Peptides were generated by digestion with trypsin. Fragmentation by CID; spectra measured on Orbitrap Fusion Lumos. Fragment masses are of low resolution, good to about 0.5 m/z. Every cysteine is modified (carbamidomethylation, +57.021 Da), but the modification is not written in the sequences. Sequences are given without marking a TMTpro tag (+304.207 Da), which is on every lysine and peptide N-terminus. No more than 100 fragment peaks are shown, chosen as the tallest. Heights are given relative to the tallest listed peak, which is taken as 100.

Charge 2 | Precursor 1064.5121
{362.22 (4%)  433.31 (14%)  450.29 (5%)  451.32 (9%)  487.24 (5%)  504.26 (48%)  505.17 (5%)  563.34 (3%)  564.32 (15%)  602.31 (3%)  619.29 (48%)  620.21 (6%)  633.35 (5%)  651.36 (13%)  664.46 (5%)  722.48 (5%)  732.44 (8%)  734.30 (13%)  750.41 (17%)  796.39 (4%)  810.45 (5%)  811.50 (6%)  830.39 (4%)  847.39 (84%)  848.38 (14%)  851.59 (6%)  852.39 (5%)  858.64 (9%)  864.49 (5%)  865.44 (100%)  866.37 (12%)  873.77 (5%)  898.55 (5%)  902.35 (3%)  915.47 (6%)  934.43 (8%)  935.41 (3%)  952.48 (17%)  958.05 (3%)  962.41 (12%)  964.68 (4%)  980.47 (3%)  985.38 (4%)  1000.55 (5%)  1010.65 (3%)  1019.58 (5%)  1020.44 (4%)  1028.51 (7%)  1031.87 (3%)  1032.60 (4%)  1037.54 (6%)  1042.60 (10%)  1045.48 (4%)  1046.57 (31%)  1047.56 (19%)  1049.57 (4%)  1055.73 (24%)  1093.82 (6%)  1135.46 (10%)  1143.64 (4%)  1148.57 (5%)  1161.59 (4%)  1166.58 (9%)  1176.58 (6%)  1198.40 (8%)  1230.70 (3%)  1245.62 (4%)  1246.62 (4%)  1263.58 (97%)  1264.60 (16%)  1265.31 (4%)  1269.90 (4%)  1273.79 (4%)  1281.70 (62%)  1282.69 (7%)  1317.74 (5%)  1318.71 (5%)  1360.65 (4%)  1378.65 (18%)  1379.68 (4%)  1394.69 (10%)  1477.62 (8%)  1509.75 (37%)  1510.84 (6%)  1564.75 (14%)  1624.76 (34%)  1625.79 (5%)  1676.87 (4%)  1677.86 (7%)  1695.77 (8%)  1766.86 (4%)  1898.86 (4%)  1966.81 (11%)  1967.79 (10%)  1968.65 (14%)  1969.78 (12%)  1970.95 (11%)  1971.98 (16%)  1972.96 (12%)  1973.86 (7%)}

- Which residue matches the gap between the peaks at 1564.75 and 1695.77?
  Peak-to-peak difference 131.02; matches methionine (M), residue mass 131.04.

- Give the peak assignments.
  504.26 (y4), 619.29 (y5), 734.30 (y6), 847.39 (y7), 962.41 (y8), 1176.58 (y10), 1263.58 (y11), 1378.65 (y12), 1477.62 (y13), 1564.75 (y14), 1695.77 (y15), 1766.86 (y16), 362.22 (b1), 433.31 (b2), 564.32 (b3), 651.36 (b4), 750.41 (b5), 865.44 (b6), 952.48 (b7), 1166.58 (b9), 1281.70 (b10), 1394.69 (b11), 1509.75 (b12), 1624.76 (b13), 487.24 (y4-17), 602.31 (y5-17), 830.39 (y7-17), 1045.48 (y9-18), 1245.62 (y11-18), 1360.65 (y12-18), 633.35 (b4-18), 732.44 (b5-18), 934.43 (b7-18), 1148.57 (b9-18), 722.48 (a5), 1037.54 (a8), 1055.73 (precursor-18^2), 505.17 (y4 iso1), 620.21 (y5 iso1), 848.38 (y7 iso1), 866.37 (b6 iso1), 1264.60 (y11 iso1), 1282.69 (b10 iso1), 1379.68 (y12 iso1), 1510.84 (b12 iso1), 1625.79 (b13 iso1)

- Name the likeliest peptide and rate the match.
    GAMSVDSITDLDDNQSR	99%